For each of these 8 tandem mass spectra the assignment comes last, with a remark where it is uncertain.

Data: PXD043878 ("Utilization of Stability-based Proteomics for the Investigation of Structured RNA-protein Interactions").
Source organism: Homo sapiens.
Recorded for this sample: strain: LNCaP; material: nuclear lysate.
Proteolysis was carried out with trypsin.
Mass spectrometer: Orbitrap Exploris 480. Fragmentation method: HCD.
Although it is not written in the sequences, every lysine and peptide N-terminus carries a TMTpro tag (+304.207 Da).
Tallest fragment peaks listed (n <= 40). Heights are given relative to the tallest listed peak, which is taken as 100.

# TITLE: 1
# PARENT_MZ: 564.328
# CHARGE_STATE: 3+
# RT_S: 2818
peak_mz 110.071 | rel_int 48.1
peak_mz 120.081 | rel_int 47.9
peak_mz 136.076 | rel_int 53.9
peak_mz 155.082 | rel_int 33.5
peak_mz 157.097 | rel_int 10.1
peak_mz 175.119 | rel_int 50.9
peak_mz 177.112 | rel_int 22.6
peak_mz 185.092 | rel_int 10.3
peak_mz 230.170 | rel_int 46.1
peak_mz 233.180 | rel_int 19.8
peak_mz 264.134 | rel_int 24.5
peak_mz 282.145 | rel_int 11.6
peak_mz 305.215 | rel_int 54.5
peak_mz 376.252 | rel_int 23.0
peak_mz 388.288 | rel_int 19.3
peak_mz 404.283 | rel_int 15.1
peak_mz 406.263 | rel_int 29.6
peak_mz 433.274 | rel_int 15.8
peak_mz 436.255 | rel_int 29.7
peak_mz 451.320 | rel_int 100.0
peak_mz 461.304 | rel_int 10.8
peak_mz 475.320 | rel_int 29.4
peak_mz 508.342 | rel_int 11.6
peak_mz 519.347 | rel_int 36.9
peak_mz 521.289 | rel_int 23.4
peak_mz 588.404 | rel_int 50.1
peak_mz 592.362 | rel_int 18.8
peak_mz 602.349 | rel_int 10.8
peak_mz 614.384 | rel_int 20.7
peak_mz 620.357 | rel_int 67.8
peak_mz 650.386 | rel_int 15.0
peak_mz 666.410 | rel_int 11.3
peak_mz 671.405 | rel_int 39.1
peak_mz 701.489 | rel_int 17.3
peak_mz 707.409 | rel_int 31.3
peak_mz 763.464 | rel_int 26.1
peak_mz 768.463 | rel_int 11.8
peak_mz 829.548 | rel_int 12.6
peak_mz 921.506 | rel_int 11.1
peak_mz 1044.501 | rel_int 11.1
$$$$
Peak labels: 451.32 (y1 +K) | 614.38 (y2 +Y) | 671.41 (y3 +G) | 768.46 (y4 +P) | 406.26 (b1 +T) | 519.35 (b2 +L) | 650.39 (b3 +M) | 707.41 (b4 +G) | 921.51 (b6 +VD) | 136.08 (imm Y) | 305.22 (intact tag)
Sequences that fit: {"TLMGVDPGYK via the M+2 peak": 0.99}

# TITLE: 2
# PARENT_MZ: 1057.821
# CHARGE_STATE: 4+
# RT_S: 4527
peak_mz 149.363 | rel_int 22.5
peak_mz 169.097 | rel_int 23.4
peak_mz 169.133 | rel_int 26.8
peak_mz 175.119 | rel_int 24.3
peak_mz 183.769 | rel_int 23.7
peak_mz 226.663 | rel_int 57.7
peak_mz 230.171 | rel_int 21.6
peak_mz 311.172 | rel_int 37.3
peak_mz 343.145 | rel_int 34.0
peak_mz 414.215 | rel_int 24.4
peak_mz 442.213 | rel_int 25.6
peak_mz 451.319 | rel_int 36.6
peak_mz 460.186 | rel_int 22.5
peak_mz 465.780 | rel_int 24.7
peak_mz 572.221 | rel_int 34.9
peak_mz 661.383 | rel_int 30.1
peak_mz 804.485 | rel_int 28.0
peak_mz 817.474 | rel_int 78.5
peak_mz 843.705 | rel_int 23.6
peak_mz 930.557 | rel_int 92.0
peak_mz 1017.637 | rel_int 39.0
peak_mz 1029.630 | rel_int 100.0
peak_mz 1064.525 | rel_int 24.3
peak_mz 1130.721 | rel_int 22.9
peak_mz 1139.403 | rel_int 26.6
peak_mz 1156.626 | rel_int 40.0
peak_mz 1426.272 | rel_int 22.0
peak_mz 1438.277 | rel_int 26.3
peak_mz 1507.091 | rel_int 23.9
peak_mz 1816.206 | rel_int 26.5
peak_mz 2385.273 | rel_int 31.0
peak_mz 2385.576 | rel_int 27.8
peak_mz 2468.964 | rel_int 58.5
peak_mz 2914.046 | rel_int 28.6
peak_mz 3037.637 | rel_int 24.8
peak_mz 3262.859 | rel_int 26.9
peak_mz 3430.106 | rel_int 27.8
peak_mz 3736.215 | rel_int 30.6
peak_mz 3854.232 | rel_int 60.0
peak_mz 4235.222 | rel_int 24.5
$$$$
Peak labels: 175.12 (y1 +R) | 1017.64 (y6) | 1130.72 (y7 +I) | 1156.63 (y19++) | 661.38 (b3 +IQD) | 817.47 (b5 +VG) | 930.56 (b6 +L) | 1029.63 (b7 +V) | 311.17 (int(PAAA)) | 343.15 (int(PMGG)) | 442.21 (int(PMGGV))
Sequences that fit: {"IQDVGLVPMGGVMSGAVPAAAAQEAVEEDIPIAKER via the M+1 peak": 0.60, "something else": 0.40}

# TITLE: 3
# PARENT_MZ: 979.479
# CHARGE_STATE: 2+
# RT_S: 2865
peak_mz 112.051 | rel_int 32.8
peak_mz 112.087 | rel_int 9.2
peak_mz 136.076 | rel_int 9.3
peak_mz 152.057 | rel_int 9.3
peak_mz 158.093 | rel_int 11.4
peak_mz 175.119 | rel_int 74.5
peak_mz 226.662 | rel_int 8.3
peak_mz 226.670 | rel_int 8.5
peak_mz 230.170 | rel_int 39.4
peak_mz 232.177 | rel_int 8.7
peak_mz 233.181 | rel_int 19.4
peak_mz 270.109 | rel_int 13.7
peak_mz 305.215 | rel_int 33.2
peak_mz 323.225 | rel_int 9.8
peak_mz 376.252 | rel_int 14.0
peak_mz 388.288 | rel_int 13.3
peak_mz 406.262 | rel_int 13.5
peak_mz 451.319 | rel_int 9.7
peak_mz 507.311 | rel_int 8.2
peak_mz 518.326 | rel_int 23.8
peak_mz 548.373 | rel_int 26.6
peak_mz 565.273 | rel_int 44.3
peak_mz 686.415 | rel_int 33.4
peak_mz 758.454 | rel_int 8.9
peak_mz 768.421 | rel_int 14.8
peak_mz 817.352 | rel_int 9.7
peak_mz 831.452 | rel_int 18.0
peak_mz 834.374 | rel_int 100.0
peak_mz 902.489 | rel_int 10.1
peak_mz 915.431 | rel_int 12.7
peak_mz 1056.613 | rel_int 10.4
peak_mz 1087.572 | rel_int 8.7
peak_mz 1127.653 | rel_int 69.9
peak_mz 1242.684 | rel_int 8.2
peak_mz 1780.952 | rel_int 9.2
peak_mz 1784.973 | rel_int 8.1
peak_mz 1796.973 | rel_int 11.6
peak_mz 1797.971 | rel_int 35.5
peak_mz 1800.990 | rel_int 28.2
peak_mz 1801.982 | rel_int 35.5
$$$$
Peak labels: 175.12 (y1 +R) | 565.27 (y4 +FQD) | 834.37 (y7 +GPD) | 406.26 (b1 +T) | 507.31 (b2 +T) | 768.42 (b4 +FN) | 158.09 (y1-NH3) | 817.35 (y7-NH3) | 270.11 (int(DGP)) | 112.09 (imm R-NH3) | 305.22 (intact tag)
Sequences that fit: {"TTFNIQDGPDFQDR": 0.90}

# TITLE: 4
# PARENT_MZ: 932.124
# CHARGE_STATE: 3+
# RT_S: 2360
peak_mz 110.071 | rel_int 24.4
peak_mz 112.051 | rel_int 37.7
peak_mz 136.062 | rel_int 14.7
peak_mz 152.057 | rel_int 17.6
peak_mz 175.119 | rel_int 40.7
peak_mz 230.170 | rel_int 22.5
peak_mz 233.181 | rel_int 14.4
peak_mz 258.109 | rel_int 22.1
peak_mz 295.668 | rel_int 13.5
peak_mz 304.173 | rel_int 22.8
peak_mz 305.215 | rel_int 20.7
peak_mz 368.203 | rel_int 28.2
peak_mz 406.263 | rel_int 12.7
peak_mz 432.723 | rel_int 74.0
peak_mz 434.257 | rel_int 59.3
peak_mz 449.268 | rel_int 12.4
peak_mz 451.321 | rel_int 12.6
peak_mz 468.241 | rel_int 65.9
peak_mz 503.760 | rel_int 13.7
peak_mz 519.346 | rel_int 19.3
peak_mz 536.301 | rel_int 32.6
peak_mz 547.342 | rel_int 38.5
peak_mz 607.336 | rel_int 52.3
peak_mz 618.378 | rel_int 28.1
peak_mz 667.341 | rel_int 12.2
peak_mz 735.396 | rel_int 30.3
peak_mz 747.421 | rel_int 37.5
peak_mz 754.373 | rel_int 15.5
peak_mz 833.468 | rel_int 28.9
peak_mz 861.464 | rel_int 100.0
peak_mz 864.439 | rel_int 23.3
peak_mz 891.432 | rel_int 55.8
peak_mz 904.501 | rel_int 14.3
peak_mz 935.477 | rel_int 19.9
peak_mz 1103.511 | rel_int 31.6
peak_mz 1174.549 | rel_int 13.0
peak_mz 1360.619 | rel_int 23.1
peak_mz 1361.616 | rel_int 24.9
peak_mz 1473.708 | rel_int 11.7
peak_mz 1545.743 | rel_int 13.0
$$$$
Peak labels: 175.12 (y1 +R) | 667.34 (y5) | 754.37 (y6 +S) | 891.43 (y7 +H) | 1103.51 (y9 +PD) | 1174.55 (y10 +A) | 1360.62 (y12 +GE) | 1473.71 (y13 +L) | 110.07 (imm H) | 305.22 (intact tag) | 1361.62 (y12 isotope)
Sequences that fit: {"SSAQEEASGVALGEAPDHSYESLR": 0.85, "something else": 0.15}

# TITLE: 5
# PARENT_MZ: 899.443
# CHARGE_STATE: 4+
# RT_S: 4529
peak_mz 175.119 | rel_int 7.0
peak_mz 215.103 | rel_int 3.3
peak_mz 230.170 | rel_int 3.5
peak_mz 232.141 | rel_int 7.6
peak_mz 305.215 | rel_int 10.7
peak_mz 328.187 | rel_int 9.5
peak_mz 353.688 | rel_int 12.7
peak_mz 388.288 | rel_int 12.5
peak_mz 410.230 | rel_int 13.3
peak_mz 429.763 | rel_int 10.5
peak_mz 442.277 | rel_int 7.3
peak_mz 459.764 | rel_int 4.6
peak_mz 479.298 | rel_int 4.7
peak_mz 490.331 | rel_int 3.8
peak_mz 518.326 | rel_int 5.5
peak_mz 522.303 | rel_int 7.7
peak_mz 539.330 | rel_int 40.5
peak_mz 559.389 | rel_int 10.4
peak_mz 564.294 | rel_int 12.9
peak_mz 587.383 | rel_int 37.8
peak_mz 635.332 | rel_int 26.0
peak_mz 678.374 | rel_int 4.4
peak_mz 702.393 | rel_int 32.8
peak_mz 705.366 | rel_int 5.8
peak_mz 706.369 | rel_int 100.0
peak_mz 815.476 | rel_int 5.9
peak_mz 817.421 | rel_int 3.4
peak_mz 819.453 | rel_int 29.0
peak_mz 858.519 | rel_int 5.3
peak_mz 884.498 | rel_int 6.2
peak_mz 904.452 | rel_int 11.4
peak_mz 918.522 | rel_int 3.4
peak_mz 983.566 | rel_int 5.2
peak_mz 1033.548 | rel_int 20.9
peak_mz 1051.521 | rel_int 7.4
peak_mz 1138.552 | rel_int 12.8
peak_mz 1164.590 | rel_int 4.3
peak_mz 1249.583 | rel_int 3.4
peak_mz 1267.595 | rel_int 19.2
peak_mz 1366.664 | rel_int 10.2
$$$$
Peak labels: 705.37 (y10++) | 635.33 (b3 +DSQ) | 918.52 (b6 +GLL) | 1033.55 (b7 +D) | 305.22 (intact tag)
Sequences that fit: {"DSQGLLDSSLM(+15.99)ASGTASRSEDEESLAGQK via the M+1 peak": 0.50, "DSQGLLDSSLM(+15.99)ASGTASRSEDEESLAGQ(+0.98)K": 0.10, "something else": 0.40}
The 1 Da shift has two readings: isotope or deamidation.

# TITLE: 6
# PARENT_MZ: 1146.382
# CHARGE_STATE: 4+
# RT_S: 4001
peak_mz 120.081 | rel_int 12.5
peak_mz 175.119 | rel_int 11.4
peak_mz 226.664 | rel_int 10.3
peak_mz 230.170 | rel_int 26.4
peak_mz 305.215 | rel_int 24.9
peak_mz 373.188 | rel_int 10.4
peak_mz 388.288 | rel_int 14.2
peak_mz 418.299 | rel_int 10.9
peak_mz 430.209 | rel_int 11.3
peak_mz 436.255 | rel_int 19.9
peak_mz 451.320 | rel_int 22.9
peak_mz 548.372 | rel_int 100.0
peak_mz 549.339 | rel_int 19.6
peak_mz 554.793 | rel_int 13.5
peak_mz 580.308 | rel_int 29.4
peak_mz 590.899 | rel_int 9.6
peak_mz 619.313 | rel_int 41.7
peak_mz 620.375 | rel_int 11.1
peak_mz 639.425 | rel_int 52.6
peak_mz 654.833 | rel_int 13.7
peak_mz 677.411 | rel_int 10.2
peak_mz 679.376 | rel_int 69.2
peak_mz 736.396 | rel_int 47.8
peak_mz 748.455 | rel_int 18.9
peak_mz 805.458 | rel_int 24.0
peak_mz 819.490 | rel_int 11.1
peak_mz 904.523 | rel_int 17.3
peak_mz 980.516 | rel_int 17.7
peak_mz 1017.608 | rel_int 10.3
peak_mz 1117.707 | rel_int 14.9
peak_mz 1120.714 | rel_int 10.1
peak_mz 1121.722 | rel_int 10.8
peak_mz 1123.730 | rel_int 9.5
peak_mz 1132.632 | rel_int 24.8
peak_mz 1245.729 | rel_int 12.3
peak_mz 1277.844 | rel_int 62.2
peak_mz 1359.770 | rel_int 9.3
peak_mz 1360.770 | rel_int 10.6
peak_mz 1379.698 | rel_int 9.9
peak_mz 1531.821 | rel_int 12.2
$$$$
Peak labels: 451.32 (y1 +K) | 590.90 (y5++) | 1277.84 (y6 +P) | 639.43 (y6++) | 580.31 (b3 +GSM) | 679.38 (b4 +V) | 736.40 (b5 +G) | 980.52 (b7 +PF) | 1379.70 (b11) | 373.19 (int(PFQ)) | 430.21 (int(GPFQ)) | 120.08 (imm F) | 305.22 (intact tag)
Sequences that fit: {"GSMVGPFQEAAFALPVSGM(+15.99)DKPVFTDPPVKTK via the M+1 peak": 0.90}

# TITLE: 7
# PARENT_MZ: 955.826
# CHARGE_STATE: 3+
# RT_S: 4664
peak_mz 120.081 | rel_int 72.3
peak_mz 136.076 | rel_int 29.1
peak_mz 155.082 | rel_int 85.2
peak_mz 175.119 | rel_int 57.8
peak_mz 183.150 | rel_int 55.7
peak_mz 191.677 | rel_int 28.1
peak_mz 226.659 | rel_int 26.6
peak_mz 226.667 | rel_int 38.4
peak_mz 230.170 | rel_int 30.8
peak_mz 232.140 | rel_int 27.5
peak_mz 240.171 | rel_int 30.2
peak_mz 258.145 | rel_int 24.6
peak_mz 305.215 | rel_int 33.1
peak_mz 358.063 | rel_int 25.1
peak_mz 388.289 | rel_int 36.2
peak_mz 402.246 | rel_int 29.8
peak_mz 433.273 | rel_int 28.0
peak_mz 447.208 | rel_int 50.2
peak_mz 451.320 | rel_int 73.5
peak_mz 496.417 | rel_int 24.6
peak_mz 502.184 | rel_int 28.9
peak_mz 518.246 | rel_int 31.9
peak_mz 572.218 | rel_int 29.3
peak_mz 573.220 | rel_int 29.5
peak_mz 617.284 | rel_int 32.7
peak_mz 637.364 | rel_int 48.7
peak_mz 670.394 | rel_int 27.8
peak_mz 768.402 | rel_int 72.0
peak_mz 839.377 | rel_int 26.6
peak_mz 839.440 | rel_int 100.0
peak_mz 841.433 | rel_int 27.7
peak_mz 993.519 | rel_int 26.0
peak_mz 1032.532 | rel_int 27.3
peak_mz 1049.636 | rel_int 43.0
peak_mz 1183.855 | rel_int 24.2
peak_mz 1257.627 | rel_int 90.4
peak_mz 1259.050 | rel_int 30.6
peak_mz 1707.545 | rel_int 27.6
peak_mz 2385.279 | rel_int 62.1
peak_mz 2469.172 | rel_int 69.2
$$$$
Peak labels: 175.12 (y1 +R) | 232.14 (y2 +G) | 402.25 (y4 +GI) | 1257.63 (y12) | 433.27 (b1 +Q) | 637.36 (b3 +FG) | 768.40 (b4 +M) | 839.44 (b5 +A) | 993.52 (b7 +PG) | 120.08 (imm F) | 305.22 (intact tag)
Sequences that fit: {"QFGMAPGIGPISFPEAQEGLMGIGR via the M+1 peak": 0.90}

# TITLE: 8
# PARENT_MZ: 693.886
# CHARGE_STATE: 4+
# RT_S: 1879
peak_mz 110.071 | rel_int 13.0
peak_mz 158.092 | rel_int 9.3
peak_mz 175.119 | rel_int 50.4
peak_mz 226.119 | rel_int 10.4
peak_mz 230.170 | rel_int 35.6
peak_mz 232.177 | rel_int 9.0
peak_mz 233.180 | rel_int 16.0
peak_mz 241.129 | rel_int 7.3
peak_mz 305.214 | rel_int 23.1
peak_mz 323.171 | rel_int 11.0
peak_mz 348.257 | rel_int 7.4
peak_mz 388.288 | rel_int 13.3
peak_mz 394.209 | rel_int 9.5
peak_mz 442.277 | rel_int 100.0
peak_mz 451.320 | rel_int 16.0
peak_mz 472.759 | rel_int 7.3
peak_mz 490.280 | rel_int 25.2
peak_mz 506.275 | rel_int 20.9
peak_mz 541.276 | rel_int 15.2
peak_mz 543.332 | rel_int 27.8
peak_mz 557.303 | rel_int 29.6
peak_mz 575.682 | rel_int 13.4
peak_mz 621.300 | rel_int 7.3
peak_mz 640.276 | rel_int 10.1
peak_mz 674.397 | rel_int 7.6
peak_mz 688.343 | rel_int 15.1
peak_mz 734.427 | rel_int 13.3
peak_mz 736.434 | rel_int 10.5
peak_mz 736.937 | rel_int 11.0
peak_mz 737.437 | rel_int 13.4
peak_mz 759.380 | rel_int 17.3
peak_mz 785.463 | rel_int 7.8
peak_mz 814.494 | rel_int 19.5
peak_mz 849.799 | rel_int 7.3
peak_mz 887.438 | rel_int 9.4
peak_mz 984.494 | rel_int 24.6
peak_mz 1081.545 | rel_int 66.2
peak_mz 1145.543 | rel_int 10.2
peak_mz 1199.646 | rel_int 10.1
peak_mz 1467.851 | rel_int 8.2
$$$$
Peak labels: 175.12 (y1 +R) | 506.28 (y4 +ALM(+15.99)) | 621.30 (y5 +N(+0.98)) | 1145.54 (y10) | 814.49 (b6++) | 543.33 (b6+++) | 575.68 (b7+++ +P) | 674.40 (b10+++ +PQA) | 158.09 (y1-NH3) | 442.28 (y4-CH4SO) | 557.30 (y5-CH4SO) | 688.34 (y6-CH4SO) | 759.38 (y7-CH4SO) | 887.44 (y8-CH4SO) | 984.49 (y9-CH4SO) | 1081.55 (y10-CH4SO) | 323.17 (int(PPQ)) | 394.21 (int(PPQA)) | 640.28 (int(PPQAMN(+0.98))) | 305.21 (intact tag)
Sequences that fit: {"KEEKAEPPQAMN(+0.98)ALM(+15.99)R": 0.40, "KEEKAEPPQAM(+15.99)N(+0.98)ALMR": 0.10, "something else": 0.50}
Localization is not certain.